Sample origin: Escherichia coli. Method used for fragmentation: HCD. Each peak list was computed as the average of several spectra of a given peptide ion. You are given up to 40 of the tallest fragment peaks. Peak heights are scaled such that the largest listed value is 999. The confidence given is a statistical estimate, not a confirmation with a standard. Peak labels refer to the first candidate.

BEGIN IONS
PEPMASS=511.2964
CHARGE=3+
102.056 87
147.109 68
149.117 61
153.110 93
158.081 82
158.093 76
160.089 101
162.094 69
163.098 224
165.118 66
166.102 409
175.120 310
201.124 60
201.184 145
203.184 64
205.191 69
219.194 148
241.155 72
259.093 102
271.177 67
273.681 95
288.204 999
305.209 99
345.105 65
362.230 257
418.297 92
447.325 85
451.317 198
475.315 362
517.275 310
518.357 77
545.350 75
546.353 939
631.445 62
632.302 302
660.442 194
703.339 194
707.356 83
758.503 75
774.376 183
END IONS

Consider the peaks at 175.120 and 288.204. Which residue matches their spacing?
The gap equals 113.084 and corresponds to leucine or isoleucine (L/I), which has a residue mass of 113.084.

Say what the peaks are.
175.120 y(1), 288.204 y(2), 517.275 y(5), 632.302 y(6), 703.339 y(7), 774.376 y(8), 475.315 b(2), 546.353 b(3), 758.503 b(5), 158.093 y(1)-17, 271.177 y(2)-17, 447.325 a(2), 518.357 a(3), 345.105 internal N(deam)GGD, 305.209 cleaved tag

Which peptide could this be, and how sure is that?
(itraq8)-GIALVAAN(deam)GGDIR
Probability correct: 0.99

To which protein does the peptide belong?
Probable alcohol dehydrogenase (yiaY, P37686), residues 106 to 118.